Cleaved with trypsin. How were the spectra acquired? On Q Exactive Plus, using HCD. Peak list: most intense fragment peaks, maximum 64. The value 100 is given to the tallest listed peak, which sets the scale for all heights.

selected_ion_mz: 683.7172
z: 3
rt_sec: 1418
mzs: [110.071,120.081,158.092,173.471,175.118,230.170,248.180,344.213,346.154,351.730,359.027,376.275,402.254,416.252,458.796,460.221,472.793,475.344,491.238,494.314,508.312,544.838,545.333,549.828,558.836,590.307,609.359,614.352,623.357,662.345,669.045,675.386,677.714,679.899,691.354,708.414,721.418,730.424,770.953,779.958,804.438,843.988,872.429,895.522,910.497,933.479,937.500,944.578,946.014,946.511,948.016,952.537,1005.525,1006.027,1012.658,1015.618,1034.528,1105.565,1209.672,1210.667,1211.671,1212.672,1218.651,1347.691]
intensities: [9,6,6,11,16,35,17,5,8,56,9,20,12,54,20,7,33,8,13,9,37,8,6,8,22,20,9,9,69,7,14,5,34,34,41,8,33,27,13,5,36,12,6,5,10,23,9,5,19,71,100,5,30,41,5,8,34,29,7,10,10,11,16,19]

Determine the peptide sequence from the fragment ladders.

The precursor at m/z 683.7172 with charge 3+ has a neutral mass of 2048.130 Da.

For the y series, read from the C-terminus and start from water plus a proton (19.018):
y1 175.118: +156.100 = R
y 491.238: +316.120 = possibly C(+57.02) + R (order not shown)
y 590.307: +99.069 = V
y 691.354: +101.047 = T
y 804.438: +113.084 = L/I
y 933.479: +129.041 = E
y 1034.528: +101.049 = T
y 1105.565: +71.037 = A
y 1218.651: +113.086 = L/I
y 1347.691: +129.040 = E
Final y -> MH+: 701.45 = possibly D + K(+229.16), after taking off the terminal +229.16 (order not shown)

Stepping through the b ions from the N-terminus, beginning from a proton (1.007):
b 944.578: +943.571 = a stretch of undetermined residues
b 1015.618: +71.040 = A

Combined: {701.45}ELATELTV{316.120}R. These steps give only the mass of each gap. L is written for L/I.

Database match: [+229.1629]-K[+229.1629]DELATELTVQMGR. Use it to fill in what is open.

701.45: [+229.1629]-K[+229.1629]D, 701.448 by calculation
316.120: QMG, 316.121 by calculation
Calculated mass 2048.134 Da; observed 2048.130 Da.

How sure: confident
Annotation: {"b7++": 623.36, "b2++": 351.73, "b3++": 416.25, "y6+": 691.35, "b5++": 508.31, "y7+": 804.44, "intact tag": 230.17, "b8++": 679.90, "y9+": 1034.53, "precursor-H2O+++": 677.71, "b9-H2O++": 721.42, "b4++": 472.79, "y10+": 1105.57, "b9++": 730.42, "y8+": 933.48, "b6++": 558.84, "y5+": 590.31, "y12+": 1347.69, "y1+": 175.12, "y11+": 1218.65, "y4+": 491.24, "b10-H2O++": 770.95, "b11++": 843.99, "b7-H2O++": 614.35, "b6-H2O++": 549.83, "b5+": 1015.62, "y3-NH3+": 346.15, "TVQM internal": 460.22, "y1-NH3+": 158.09, "b4+": 944.58, "b10++": 779.96}